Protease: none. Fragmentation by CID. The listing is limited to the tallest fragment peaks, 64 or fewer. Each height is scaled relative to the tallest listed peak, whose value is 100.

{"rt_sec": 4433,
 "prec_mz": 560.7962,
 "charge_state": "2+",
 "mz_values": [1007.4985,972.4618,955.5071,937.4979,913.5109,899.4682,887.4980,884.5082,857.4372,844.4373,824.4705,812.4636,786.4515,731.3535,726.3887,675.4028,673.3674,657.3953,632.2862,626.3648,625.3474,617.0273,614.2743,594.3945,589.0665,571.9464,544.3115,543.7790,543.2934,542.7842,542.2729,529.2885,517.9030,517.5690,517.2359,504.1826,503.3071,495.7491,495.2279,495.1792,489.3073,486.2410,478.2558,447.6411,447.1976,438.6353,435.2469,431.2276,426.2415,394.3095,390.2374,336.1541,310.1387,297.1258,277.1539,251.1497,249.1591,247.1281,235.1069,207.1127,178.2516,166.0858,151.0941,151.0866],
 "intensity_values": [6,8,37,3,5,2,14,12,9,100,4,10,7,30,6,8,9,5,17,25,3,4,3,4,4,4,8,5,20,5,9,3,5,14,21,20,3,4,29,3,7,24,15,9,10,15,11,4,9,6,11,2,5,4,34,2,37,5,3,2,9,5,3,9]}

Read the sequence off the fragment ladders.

A neutral mass of 1119.578 Da follows from the precursor at m/z 560.7962 with charge 2+.

Stepping through the y ions from the C-terminus, beginning from water plus a proton (19.018):
y1 166.0858: +147.0680 = F
y2 297.1258: +131.0400 = M
y4 495.2279: +198.1021 = a gap that may be P + T (this step gives no order)
y5 632.2862: +137.0583 = H
y6 731.3535: +99.0673 = V
y7 844.4373: +113.0838 = L/I
y8 1007.4985: +163.0612 = Y
Delta mass, final y ion to intact peptide (MH+): 113.09 = L/I

Take a proton (1.007) as the start and read the b series from the N-terminus:
b2 277.1539: +276.1466 = a gap that may be L/I + Y (this step gives no order)
b3 390.2374: +113.0835 = L/I
b4 489.3073: +99.0699 = V
b5 626.3648: +137.0575 = H
b7 824.4705: +198.1057 = a gap that may be P + T (this step gives no order)
b8 955.5071: +131.0366 = M
Subtracting water and the last b ion from MH+: 147.07 = F

Together the steps give LYLVH[198.1057 Da]MF, with each open stretch written as its mass. Mass does not tell L from I, so L stands for either.

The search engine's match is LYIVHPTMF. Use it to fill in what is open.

PT weighs 198.100, for the gap of 198.1057.
Calculated mass 1119.579 Da; observed 1119.578 Da.

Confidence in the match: 99%
Fragment annotation: 166.0858: y1, 249.1591: a2, 277.1539: b2, 297.1258: y2, 390.2374: b3, 478.2558: b8 2+, 489.3073: b4, 495.2279: y4, 614.2743: y5-H2O, 626.3648: b5, 632.2862: y5, 731.3535: y6, 824.4705: b7, 844.4373: y7, 937.4979: b8-H2O, 955.5071: b8, 1007.4985: y8